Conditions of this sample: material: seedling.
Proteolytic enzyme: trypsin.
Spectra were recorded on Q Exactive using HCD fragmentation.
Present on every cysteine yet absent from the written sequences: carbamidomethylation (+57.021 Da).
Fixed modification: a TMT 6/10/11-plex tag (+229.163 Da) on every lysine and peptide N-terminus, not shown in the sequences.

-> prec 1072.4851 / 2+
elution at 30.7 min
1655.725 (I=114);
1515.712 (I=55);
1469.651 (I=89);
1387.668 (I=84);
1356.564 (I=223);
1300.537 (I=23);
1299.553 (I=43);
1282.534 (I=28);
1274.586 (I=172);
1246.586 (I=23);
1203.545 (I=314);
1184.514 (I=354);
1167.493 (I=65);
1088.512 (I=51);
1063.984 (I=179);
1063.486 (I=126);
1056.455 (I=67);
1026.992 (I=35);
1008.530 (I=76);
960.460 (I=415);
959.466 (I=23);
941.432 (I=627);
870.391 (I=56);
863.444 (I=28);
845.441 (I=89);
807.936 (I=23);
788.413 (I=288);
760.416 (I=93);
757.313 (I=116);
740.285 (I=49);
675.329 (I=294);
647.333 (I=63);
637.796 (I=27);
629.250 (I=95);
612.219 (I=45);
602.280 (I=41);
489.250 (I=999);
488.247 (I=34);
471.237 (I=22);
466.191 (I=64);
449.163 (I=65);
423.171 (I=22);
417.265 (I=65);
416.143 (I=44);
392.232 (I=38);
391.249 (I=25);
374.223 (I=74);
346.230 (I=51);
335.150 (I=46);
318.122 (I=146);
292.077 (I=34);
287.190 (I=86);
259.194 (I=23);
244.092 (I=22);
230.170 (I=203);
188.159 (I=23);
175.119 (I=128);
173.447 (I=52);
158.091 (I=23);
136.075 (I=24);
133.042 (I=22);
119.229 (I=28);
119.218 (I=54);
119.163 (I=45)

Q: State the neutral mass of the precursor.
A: From (m/z − 1.00728) × 2 we get 2142.956 Da.

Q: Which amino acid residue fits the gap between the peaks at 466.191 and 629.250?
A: Observed difference: 163.059. Matching residue: tyrosine (Y). Residue mass: 163.063.

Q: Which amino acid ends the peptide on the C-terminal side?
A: Arginine (R).

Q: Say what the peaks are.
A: 133.042 imm. C(cam) | 136.075 imm. Y | 158.091 y1-NH3 | 175.119 y1 | 230.170 whole tag | 244.092 int DQ | 259.194 a1 | 287.190 b1 | 292.077 int MC | 318.122 y2-NH3 | 335.150 y2 | 346.230 a2 | 374.223 b2 | 416.143 int GDQD | 423.171 int QYM | 449.163 y3-NH3 | 466.191 y3 | 471.237 b3-H2O | 489.250 b3 | 612.219 y4-NH3 | 629.250 y4 | 647.333 a4 | 675.329 b4 | 740.285 y5-NH3 | 757.313 y5 | 760.416 a5 | 788.413 b5 | 845.441 b6 | 870.391 y6 | 941.432 y7 | 960.460 b7 | 1056.455 y8 | 1063.486 prec-H2O++ | 1063.984 prec-NH3++ | 1088.512 b8 | 1167.493 y9-NH3 | 1184.514 y9 | 1203.545 b9 | 1246.586 a10 | 1274.586 b10 | 1299.553 y10 | 1356.564 y11 | 1387.668 b11 | 1469.651 y12 | 1515.712 b12 | 1655.725 y13

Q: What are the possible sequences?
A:
1. GSDWLGDQDAIQYMCR (confidence 99%)